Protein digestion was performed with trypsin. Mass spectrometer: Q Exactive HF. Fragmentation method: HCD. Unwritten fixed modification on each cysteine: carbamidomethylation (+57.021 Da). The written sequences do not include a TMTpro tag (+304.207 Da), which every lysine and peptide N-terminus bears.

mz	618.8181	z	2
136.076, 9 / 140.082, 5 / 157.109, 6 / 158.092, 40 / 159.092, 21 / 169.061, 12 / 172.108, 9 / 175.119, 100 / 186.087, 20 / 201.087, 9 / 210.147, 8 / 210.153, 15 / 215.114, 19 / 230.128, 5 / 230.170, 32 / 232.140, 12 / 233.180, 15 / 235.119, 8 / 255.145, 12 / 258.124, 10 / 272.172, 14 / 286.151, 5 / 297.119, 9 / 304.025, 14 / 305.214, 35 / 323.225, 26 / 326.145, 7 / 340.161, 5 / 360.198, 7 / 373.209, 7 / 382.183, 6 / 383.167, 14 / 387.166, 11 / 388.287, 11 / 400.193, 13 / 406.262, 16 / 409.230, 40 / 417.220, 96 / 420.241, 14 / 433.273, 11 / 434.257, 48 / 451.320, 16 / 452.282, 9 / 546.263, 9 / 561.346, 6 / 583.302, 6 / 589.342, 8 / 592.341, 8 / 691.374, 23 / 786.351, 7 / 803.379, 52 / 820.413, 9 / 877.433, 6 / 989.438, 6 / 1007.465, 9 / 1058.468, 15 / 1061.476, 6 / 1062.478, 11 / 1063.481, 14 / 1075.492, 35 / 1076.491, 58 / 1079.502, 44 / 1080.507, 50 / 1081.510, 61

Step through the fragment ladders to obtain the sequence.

The neutral mass of the precursor (m/z 618.8181, 2+) is 1235.622 Da.

y ladder from the C-terminus, baseline water + proton = 19.018:
y1 175.119: +156.101 = R
y2 232.140: +57.021 = G
y3 360.198: +128.058 = Q
y4 417.220: +57.022 = G
y5 546.263: +129.043 = E
y7 803.379: +257.116 = a gap that may be A + W, or E + Q (this step gives no order)
Difference between MH+ and the last y ion: 433.25 = E with the terminal +304.21

b ions in order from the N-terminus, measured from a proton (1.007):
b1 434.257: +433.250 = E with the terminal +304.21
b3 691.374: +257.117 = a gap that may be A + W, or E + Q (this step gives no order)
b4 820.413: +129.039 = E
b5 877.433: +57.020 = G
Whole peptide (MH+, less water) minus the last b ion: 341.19 = a gap, left open

Sequence with mass gaps: E<257.117>EGQGR.

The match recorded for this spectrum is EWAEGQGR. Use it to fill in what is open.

The gap of 257.117 is WA, calculated 257.116.
Whole peptide: calculated 1235.622 Da, measured 1235.622.

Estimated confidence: 99%
Fragment matches: y1-H2O at 157.109, y1-NH3 at 158.092, imm W at 159.092, y1 at 175.119, y2-NH3 at 215.114, y2 at 232.140, tag ion at 305.214, y3 at 360.198, internal WAE at 387.166, y4-NH3 at 400.193, a1 at 406.262, y4 at 417.220, b1 at 434.257, y5 at 546.263, a2 at 592.341, b3 at 691.374, y7-NH3 at 786.351, y7 at 803.379, b4 at 820.413, b5 at 877.433